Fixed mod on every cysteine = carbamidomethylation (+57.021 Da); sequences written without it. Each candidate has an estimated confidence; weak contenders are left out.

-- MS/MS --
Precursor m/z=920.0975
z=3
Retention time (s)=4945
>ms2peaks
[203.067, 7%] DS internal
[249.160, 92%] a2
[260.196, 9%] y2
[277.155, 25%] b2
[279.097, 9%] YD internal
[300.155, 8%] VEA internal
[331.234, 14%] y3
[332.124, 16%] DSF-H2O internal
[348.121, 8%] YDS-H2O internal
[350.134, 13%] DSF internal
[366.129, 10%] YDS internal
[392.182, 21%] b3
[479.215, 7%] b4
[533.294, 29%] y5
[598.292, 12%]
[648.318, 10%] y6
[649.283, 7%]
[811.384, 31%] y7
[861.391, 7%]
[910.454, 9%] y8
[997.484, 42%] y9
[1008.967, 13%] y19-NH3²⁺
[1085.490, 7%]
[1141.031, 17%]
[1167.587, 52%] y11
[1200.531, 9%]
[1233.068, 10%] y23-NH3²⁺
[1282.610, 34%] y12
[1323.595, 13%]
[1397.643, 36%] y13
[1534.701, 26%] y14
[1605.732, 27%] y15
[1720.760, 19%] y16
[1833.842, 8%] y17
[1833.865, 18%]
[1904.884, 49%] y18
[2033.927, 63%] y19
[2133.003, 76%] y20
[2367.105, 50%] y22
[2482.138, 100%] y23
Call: LYDSFVEALDAHDN[Deamidated]GISVYDSDALK
Posterior probability: 99%
Error: +1.8 ppm | Matched intensity: 91% | Cleavages seen: 20 of 24 | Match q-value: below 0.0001 | Protein: MYG1 protein (SMACR_06284, A0A8S9A3L3) | Location: 132-156 | Order not shown by the fragments: L1-Y2, G15-I16, S21-D22, L24-K25

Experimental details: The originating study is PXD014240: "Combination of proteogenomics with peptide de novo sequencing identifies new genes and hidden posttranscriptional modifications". The sample was taken from Sordaria macrospora. Sample details: strain: R19027 (wild type); genotype: wild type; genome: PRJNA391581; material: mycelium; time: 7 days; medium: BMM liquid medium; method: trypsin digestion, pH 8. Protease for the digest: trypsin.